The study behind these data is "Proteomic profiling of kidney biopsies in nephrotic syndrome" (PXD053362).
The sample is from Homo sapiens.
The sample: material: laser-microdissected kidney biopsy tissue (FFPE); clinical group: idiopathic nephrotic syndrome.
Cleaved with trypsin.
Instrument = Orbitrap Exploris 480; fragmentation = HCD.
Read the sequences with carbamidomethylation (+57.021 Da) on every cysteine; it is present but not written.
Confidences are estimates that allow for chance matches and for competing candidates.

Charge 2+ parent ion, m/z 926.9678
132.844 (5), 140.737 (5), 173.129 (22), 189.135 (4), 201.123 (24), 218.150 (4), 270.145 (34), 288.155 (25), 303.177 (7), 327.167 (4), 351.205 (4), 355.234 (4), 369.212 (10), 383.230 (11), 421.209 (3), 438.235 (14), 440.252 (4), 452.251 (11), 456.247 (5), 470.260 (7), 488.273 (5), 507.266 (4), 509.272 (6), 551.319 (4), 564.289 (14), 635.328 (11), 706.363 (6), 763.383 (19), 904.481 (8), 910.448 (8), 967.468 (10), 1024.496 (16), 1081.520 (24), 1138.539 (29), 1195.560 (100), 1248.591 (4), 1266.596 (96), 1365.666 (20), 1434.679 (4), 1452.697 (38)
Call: SISISVAGGGGGFGAAGGFGGR[Methyl] 90%
Elemental formula: C80H125N25O26 | Calculated monoisotopic mass: 1851.9228 Da | Precursor mass error: -0.9 ppm | Protein match: Keratin, type II cytoskeletal 2 epidermal (KRT2, P35908) | Protein positions: 71-92 | Precursor neutral mass: 1851.921 Da
Annotation:
  189.135 y1
  303.177 y3
  507.266 y5
  564.289 y6
  635.328 y7
  706.363 y8
  763.383 y9
  910.448 y10
  967.468 y11
  1024.496 y12
  1081.520 y13
  1138.539 y14
  1195.560 y15
  1266.596 y16
  1365.666 y17
  1452.697 y18
  201.123 b2
  288.155 b3
  488.273 b5
  1434.679 y18-H2O
  270.145 b3-H2O
  383.230 b4-H2O
  470.260 b5-H2O
  173.129 a2